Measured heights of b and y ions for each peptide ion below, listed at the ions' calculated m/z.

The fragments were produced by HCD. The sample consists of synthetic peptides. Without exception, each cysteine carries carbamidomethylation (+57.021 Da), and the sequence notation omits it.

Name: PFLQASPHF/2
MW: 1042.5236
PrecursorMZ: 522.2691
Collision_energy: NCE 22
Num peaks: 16
166.086 15 y1
245.128 63 b2
303.145 12 y2
358.213 30 b3
400.198 25 y3
439.730 62 b8(2+)
473.743 5 y8(2+)
486.271 19 b4
487.230 16 y4
557.308 13 b5
558.267 32 y5
644.340 9 b6
686.326 39 y6
799.410 100 y7
878.452 7 b8
946.478 25 y8

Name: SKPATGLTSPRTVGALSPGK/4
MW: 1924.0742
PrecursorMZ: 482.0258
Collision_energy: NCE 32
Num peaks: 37
147.113 19 y1
151.097 2 y3(2+)
157.097 4 b3(2+)
194.613 2 y4(2+)
204.134 18 y2
216.134 22 b2
251.155 3 y5(2+)
271.650 2 b6(2+)
301.187 100 y3
361.549 2 y11(3+)
378.716 3 b8(2+)
384.224 3 b4
388.219 39 y4
422.232 3 b9(2+)
485.272 2 b5
493.293 2 y10(2+)
501.303 9 y5
541.819 70 y11(2+)
542.305 53 b17(3+)
570.656 2 y18(3+)
572.340 4 y6
585.336 51 y12(2+)
599.333 3 b12(2+)
629.362 9 y7
635.859 94 y13(2+)
655.377 13 b7
677.378 5 b14(2+)
692.401 5 y14(2+)
712.896 7 b15(2+)
720.912 8 y15(2+)
756.425 2 b8
771.436 6 y16(2+)
806.954 2 y17(2+)
829.478 2 y9
855.481 4 y18(2+)
940.510 2 b10
1082.632 2 y11

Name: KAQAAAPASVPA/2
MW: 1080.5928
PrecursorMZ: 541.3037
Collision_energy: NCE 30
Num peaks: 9
187.108 100 y2
286.176 1 y3
319.685 1 b7(2+)
355.203 3 b8(2+)
399.235 1 b4
470.272 2 b5
709.399 3 b8
796.431 9 b9
895.500 35 b10